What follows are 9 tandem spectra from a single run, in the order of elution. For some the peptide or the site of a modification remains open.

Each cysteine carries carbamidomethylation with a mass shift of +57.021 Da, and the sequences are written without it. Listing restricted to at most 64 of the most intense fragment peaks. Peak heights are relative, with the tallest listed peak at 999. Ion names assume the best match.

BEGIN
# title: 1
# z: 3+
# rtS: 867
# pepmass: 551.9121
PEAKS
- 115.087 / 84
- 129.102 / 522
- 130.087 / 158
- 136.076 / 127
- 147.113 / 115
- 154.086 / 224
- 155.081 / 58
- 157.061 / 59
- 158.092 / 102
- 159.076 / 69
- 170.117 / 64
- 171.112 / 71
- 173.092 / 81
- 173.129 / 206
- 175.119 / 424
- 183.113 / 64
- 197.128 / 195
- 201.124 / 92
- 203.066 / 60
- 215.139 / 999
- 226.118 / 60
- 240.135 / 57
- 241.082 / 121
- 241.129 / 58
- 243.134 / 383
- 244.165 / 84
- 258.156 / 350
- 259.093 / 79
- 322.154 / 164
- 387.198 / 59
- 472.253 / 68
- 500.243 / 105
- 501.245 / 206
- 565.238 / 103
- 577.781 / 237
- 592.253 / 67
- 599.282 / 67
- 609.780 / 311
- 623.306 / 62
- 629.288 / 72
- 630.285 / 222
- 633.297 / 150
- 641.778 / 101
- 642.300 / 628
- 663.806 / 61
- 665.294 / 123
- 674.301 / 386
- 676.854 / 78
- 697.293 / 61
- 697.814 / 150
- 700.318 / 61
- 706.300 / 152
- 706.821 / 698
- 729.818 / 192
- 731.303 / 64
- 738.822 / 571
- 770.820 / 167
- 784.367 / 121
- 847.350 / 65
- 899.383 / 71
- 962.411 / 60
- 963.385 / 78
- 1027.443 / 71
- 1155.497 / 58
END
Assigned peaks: 175.119 y1 +R, 322.154 y2 +M(ox), 565.238 y4 +NE, 641.778 y10++, 706.300 y11++ +E, 770.820 y12++ +E, 243.134 b2 +IE, 158.092 y1-NH3, 258.156 y2-CH4SO, 387.198 y3-CH4SO, 630.285 y5-CH4SO, 963.385 y8-CH4SO, 609.780 y10-CH4SO++, 674.301 y11-CH4SO++, 697.293 y11-H2O++, 738.822 y12-CH4SO++, 731.303 b12-H2O++, 215.139 a2, 500.243 internal EVRD
Proposed sequence: IEEVRDAM(ox)ENEM(ox)R
Confidence: 99%
Not ruled out: n/a
Formula: C64H108N20O27S2; Matched intensity: 44%; Cleavages seen: 6 of 12; Taxon: Homo sapiens

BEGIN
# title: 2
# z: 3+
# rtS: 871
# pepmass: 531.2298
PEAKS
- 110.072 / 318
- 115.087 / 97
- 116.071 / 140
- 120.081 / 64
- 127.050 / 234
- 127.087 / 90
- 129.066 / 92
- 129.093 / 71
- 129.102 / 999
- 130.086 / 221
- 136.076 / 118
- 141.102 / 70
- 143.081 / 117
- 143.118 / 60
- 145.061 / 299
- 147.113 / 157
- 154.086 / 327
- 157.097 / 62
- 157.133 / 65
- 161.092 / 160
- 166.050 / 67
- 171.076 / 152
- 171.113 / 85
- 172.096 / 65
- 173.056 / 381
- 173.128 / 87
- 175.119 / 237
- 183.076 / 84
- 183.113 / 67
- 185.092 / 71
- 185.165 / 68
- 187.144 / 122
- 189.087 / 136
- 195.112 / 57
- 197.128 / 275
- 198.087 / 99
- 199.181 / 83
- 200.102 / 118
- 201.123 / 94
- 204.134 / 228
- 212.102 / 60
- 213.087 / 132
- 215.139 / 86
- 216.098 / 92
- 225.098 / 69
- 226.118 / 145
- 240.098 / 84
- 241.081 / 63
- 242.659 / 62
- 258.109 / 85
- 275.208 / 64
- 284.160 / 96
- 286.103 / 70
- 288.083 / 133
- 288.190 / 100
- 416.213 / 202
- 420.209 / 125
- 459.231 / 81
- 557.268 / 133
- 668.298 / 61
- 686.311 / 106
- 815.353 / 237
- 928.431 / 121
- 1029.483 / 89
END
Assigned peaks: 147.113 y1 +K, 204.134 y2 +G, 420.209 y4 +SE, 557.268 y5 +H, 686.311 y6 +E, 815.353 y7 +E, 928.431 y8 +L, 1029.483 y9 +T, 173.056 b2 +DG, 288.083 b3 +D, 129.102 y1-H2O, 130.086 y1-NH3, 668.298 y6-H2O, 145.061 a2, 110.072 imm H
Proposed sequence: DGDSTSTLEEHSEGK
Confidence: 99%
Not ruled out: n/a
Formula: C62H98N18O31; Matched intensity: 41%; Cleavages seen: 10 of 14; Taxon: Homo sapiens

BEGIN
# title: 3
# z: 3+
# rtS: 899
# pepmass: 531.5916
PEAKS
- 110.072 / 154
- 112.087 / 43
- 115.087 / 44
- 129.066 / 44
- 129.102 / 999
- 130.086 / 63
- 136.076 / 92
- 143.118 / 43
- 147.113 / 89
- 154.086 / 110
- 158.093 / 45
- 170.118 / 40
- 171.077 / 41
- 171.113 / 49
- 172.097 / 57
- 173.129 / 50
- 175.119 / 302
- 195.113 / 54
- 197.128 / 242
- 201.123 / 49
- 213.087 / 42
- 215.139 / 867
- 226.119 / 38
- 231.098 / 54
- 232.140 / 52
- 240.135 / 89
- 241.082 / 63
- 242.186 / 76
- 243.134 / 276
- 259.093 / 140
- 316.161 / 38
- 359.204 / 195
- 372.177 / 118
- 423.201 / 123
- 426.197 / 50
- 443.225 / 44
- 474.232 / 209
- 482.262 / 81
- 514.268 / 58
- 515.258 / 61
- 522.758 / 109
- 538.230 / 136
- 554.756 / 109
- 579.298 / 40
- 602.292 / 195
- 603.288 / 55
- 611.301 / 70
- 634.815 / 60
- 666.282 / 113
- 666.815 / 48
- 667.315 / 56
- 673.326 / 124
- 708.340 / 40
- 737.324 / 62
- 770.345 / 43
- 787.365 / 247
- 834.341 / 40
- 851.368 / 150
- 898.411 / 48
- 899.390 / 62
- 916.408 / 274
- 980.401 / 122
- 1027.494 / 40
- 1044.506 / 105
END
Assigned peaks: 175.119 y1 +R, 423.201 y3 +TM(ox), 538.230 y4 +D, 666.282 y5 +Q, 737.324 y6 +A, 851.368 y7 +N, 980.401 y8 +E, 554.756 y9++ +K, 611.301 y10++ +I, 243.134 b2 +LE, 372.177 b3 +E, 158.093 y1-NH3, 359.204 y3-CH4SO, 474.232 y4-CH4SO, 673.326 y6-CH4SO, 787.365 y7-CH4SO, 834.341 y7-NH3, 916.408 y8-CH4SO, 1044.506 y9-CH4SO, 522.758 y9-CH4SO++, 579.298 y10-CH4SO++, 602.292 y10-H2O++, 666.815 y11-H2O++, 215.139 a2, 443.225 internal KENA, 112.087 imm R-NH3, 667.315 y11-H2O++ iso1
Proposed sequence: LEEIKENAQDTM(ox)R
Confidence: 99%
Not ruled out: n/a
Formula: C64H109N19O26S; Matched intensity: 55%; Cleavages seen: 10 of 12; Taxon: Homo sapiens

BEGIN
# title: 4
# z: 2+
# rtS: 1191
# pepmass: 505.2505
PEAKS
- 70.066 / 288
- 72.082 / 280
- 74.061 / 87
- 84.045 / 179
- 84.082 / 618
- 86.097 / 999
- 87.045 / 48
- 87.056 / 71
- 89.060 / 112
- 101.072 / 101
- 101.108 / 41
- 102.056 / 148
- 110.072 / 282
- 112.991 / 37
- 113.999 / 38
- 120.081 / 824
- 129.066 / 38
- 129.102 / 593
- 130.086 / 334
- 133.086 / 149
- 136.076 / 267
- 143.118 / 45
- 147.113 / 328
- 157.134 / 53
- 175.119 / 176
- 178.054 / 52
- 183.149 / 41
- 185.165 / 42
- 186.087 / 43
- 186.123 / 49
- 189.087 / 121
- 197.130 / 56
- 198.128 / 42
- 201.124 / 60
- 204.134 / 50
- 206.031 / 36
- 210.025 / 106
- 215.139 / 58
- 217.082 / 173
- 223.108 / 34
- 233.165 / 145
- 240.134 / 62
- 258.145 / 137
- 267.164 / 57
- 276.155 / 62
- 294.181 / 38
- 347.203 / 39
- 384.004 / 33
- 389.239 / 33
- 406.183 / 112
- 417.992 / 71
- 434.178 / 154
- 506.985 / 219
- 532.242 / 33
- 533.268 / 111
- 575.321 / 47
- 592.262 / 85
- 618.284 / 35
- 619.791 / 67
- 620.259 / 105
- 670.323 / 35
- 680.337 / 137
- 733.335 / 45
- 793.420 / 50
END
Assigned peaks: 175.119 y1 +R, 347.203 y3 +TA, 533.268 y5 +GE, 680.337 y6 +F, 793.420 y7 +L, 217.082 b2 +SE, 189.087 a2, 74.061 imm T, 84.045 imm E-H2O, 86.097 imm L/I, 102.056 imm E, 120.081 imm F
Proposed sequence: SELFGETAR
Confidence: 65%
Not ruled out: n/a

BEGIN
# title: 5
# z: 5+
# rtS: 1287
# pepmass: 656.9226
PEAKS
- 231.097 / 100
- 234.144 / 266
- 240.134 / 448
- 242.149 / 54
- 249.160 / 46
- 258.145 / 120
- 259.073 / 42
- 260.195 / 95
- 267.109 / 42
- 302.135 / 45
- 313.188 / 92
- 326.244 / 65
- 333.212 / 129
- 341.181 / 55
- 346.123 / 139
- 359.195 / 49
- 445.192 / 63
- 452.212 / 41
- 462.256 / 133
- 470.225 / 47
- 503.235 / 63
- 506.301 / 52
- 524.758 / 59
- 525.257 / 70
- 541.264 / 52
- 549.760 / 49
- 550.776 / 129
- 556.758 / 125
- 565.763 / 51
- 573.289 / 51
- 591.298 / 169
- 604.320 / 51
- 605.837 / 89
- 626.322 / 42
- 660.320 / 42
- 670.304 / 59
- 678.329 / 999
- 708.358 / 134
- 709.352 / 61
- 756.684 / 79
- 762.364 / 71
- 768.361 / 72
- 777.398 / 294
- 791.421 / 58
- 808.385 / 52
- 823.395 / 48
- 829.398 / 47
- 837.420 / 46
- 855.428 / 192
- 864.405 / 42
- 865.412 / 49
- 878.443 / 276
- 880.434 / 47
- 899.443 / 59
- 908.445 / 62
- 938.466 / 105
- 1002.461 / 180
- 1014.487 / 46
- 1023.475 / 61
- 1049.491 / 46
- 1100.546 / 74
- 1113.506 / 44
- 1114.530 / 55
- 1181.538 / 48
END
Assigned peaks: -
Proposed sequence: not identified

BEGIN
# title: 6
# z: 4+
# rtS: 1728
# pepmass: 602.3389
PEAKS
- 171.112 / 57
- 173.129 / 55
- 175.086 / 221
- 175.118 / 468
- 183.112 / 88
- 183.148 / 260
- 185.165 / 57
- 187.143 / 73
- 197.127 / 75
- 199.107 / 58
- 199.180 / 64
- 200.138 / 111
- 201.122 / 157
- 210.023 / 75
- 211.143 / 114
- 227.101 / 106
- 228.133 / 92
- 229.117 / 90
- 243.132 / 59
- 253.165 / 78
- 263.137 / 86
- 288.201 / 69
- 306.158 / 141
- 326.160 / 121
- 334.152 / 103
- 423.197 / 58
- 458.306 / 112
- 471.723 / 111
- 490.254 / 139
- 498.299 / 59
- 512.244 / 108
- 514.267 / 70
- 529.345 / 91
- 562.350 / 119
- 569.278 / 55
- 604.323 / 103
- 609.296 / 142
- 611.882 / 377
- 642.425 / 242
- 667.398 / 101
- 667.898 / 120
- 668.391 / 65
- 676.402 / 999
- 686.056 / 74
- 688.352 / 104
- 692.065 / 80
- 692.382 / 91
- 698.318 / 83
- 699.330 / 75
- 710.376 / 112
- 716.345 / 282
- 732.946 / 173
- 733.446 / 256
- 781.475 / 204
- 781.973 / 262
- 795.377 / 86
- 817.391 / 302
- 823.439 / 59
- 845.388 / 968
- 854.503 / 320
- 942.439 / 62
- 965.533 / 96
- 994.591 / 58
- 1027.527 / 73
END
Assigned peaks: -
Proposed sequence: unassigned

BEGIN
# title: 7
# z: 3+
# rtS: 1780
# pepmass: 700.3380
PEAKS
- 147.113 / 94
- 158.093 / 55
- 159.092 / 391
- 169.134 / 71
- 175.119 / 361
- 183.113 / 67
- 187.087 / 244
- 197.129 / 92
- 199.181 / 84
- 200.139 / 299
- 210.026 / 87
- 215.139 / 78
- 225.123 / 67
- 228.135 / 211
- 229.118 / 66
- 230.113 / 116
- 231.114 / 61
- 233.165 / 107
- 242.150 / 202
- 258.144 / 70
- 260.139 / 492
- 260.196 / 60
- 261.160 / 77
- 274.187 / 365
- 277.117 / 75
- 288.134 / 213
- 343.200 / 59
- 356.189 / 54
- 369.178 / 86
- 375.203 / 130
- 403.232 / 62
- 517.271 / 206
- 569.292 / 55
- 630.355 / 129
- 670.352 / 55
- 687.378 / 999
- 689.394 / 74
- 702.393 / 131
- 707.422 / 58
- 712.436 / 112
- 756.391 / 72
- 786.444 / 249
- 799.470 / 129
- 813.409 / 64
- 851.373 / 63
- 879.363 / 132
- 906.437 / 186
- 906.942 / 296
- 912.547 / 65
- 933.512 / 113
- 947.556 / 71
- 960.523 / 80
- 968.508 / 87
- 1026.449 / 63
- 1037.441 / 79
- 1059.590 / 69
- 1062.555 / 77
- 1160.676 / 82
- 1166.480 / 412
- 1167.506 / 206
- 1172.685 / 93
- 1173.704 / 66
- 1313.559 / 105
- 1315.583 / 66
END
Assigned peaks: 175.119 y1 +R, 274.187 y2 +V, 403.232 y3 +E, 517.271 y4 +N, 630.355 y5 +L, 687.378 y6 +G, 786.444 y7 +V, 933.512 y8 +F, 1062.555 y9 +E, 906.437 y14++, 288.134 b2 +TW, 1037.441 b7, 1166.480 b8 +E, 1313.559 b9 +F, 158.093 y1-NH3, 670.352 y6-NH3, 260.139 a2, 200.139 internal LN-CO, 228.135 internal LN, 229.118 internal EV, 277.117 internal EF, 159.092 imm W, 906.942 y14++ iso1
Proposed sequence: TWWDRYEEFVGLNEVR
Confidence: 99%
Not ruled out: n/a
Formula: C97H135N25O28; Matched intensity: 59%; Cleavages seen: 10 of 15; Taxon: Homo sapiens

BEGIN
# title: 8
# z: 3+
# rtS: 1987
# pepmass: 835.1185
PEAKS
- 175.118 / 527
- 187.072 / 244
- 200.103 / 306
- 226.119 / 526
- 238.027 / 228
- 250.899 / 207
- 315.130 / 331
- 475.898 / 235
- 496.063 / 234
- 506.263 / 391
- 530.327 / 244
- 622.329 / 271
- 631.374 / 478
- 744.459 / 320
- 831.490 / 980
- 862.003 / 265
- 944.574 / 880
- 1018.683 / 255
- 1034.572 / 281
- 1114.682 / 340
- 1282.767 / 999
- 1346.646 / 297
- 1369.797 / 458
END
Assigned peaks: 175.118 y1 +R, 530.327 y4 +LLE, 631.374 y5 +T, 744.459 y6 +L, 831.490 y7 +S, 944.574 y8 +L, 1114.682 y10 +GI, 1282.767 y12 +PA, 1369.797 y13 +S, 187.072 b2 +DA, 315.130 b3 +Q, 200.103 internal AQ, 226.119 internal PAG
Proposed sequence: DAQGAATYAVVSSPAGILSLTLLER
Confidence: 90%
Not ruled out: n/a
Formula: C110H183N29O37; Matched intensity: 71%; Cleavages seen: 11 of 24; Taxon: Homo sapiens

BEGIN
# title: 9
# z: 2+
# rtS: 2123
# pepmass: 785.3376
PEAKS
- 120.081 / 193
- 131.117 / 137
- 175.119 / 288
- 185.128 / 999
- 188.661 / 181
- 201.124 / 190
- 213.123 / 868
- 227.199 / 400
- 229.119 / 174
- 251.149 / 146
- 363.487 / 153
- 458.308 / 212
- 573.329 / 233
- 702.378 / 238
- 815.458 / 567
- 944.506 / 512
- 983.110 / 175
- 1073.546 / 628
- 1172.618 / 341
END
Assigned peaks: -
Proposed sequence: unknown

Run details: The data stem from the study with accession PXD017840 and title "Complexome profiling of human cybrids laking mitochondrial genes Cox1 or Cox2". Source species: Homo sapiens. Conditions of this sample: run type: fraction series; strain: 143B osteosarcoma-derived cybrid; genotype: lacking mitochondrial MT-CO1 (Cox1); extract: blue-native gel slice, in-gel tryptic digest; fraction: 32. Proteins were subjected to digestion with trypsin. Data were collected with HCD fragmentation on Q Exactive.